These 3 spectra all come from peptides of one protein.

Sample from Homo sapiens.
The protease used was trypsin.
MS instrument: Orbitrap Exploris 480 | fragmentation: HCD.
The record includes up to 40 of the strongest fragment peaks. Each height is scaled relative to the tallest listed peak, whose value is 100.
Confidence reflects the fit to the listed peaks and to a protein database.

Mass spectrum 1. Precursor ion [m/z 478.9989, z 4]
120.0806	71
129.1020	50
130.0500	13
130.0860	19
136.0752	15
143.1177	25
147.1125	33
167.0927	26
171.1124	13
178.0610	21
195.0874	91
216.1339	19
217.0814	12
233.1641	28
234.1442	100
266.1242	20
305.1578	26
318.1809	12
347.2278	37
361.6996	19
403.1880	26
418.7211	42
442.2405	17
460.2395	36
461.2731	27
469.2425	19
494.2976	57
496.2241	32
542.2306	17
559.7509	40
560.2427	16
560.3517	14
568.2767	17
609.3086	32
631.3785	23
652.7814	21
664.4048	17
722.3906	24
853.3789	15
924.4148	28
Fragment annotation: [(129.10, "y(1)-H2O+"), (130.09, "y(1)-NH3+"), (143.12, "internal-AV-CO"), (147.11, "y(1)+"), (171.11, "internal-AV"), (216.13, "y(2)-H2O+"), (217.08, "internal-ES"), (234.14, "y(2)+"), (305.16, "b(5)++"), (347.23, "y(3)+"), (361.70, "b(6)++"), (418.72, "b(7)++"), (460.24, "b(8)-H2O++"), (461.27, "y(4)+"), (469.24, "b(8)++"), (496.22, "b(4)+"), (568.28, "b(10)-H2O++"), (609.31, "b(5)+"), (631.38, "y(6)+"), (722.39, "b(6)+")]
Plausible peptides:
- RSDHLINTESEAVNLSK (99%)

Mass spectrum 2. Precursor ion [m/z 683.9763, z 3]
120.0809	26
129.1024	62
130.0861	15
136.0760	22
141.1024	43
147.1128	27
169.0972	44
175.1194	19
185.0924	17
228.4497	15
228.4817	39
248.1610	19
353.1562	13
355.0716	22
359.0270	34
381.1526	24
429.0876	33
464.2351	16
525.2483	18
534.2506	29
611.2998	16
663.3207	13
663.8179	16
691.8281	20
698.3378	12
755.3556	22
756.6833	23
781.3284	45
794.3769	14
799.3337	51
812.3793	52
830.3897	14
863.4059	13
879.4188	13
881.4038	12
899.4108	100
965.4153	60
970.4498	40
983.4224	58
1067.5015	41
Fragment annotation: [(120.08, "imm(F)"), (129.10, "y(1)-H2O+"), (130.09, "y(1)-NH3+"), (141.10, "internal-PA-CO"), (147.11, "y(1)+"), (169.10, "internal-PA"), (185.09, "internal-SP"), (248.16, "y(2)+"), (353.16, "a(4)+"), (381.15, "b(4)+"), (464.24, "y(4)+"), (525.25, "y(11)-H2O++"), (534.25, "y(11)++"), (611.30, "y(5)+"), (698.34, "y(6)+"), (755.36, "y(7)+"), (781.33, "b(8)-H2O+"), (794.38, "y(8)-H2O+"), (799.33, "b(8)+"), (812.38, "y(8)+"), (881.40, "y(9)-H2O+"), (899.41, "y(9)+"), (965.42, "b(10)-H2O+"), (970.45, "y(10)+"), (983.42, "b(10)+"), (1067.50, "y(11)+")]
Plausible peptides:
- AGDHPFSSPSPASGGSFSETK (99%)

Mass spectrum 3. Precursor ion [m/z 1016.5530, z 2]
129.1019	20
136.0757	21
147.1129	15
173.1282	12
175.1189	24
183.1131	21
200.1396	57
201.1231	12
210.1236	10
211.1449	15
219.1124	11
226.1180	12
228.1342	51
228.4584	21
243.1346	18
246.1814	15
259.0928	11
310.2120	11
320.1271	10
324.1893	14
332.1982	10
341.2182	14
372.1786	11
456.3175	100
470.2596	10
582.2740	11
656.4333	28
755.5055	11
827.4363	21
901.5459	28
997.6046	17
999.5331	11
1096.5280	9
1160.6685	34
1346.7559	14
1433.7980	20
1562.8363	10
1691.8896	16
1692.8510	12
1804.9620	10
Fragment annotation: [(129.10, "y(1)-H2O+"), (136.08, "imm(Y)"), (147.11, "y(1)+"), (173.13, "internal-SL-CO"), (183.11, "internal-SL-H2O"), (200.14, "a(2)+"), (201.12, "internal-SL"), (210.12, "b(2)-H2O+"), (211.14, "internal-LP"), (228.13, "b(2)+"), (243.13, "internal-IE"), (246.18, "y(2)+"), (259.09, "internal-EE"), (310.21, "internal-PLV"), (324.19, "b(3)-NH3+"), (341.22, "b(3)+"), (372.18, "internal-IEE"), (456.32, "y(4)+"), (470.26, "b(4)+"), (582.27, "b(5)-NH3+"), (656.43, "y(6)+"), (755.51, "y(7)+"), (997.60, "y(9)+"), (1160.67, "y(10)+"), (1346.76, "y(12)+"), (1433.80, "y(13)+"), (1562.84, "y(14)+"), (1691.89, "y(15)+"), (1804.96, "y(16)+")]
Plausible peptides:
- QVIEESSVYNQVSLPLVK (99%)

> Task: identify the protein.
DNA cross-link repair 1A protein (DCLRE1A, Q6PJP8).

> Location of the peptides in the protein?
AGDHPFSSPSPASGGSFSETK (182-202), QVIEESSVYNQVSLPLVK (445-462), RSDHLINTESEAVNLSK (652-668).

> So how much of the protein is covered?
56/1040 residues (5%).